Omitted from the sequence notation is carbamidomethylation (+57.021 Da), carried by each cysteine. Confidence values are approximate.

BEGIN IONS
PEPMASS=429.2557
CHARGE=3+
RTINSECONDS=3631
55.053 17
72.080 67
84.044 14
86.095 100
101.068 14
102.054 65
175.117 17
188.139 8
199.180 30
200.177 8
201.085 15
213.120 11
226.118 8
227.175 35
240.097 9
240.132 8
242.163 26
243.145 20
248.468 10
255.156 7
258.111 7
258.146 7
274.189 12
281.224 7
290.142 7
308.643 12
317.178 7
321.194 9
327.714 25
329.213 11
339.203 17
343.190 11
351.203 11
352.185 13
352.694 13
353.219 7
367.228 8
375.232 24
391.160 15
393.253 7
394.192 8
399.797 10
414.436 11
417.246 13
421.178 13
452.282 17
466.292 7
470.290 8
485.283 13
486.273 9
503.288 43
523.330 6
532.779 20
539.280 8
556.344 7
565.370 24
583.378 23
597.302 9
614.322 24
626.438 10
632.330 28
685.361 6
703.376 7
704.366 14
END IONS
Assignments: y1 +R 175.117, y2 +V 274.189, y3 +T 375.232, y4 +Q 503.288, y5 +E 632.330, y6 +A 703.376, y6++ 352.185, b2 +IL 227.175, b6 583.378, y4-H2O 485.283, y4-NH3 486.273, y4-H2O++ 243.145, y5-H2O 614.322, y6-H2O 685.361, y6-H2O++ 343.190, b5-H2O 466.292, b6-H2O 565.370, a2 199.180, int(AE) 201.085, V immonium 72.080, E-H2O immonium 84.044, L/I immonium 86.095, E immonium 102.054
Suggested sequence: ILLGSVAEQTVR, 99%
Mods: none; Monoisotopic mass: 1284.7402 Da; Precursor mass error: +4.0 ppm; Matched intensity: 57%; Bonds covered: 7 of 11; Protein's organism: Haloferax mediterranei; Precursor neutral mass: 1284.745 Da; Residues the ladder does not order: L3-V6

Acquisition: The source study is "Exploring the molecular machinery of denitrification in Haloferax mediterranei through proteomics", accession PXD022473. The origin of the sample is Haloferax mediterranei ATCC 33500. The study characterises the membrane proteome of the haloarchaeon Haloferax mediterranei grown anaerobically with nitrate (denitrifying conditions). Membranes were solubilised with Triton X-100 into micelles, which were enriched for denitrification enzymes by two anion-exchange chromatography steps, and the crude extract and eluates were analysed by LC-MS/MS. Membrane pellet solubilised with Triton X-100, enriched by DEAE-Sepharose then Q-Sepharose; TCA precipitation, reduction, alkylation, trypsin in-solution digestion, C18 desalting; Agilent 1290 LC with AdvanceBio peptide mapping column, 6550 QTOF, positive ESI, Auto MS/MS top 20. Recorded for this sample: strain: R-4 (ATCC 33500); material: membrane fraction (detergent micelles); genotype: wild type; treatment: anaerobic with 50 mM nitrate (denitrifying); time: 6 days anaerobic incubation; medium: 20% salt water with 0.5% yeast extract; extract: Triton X-100 solubilised membrane proteins; method: reversed-phase peptide LC, positive ESI QTOF, Auto MS/MS. The protein sample was treated with trypsin for digestion. The data were collected using CID fragmentation.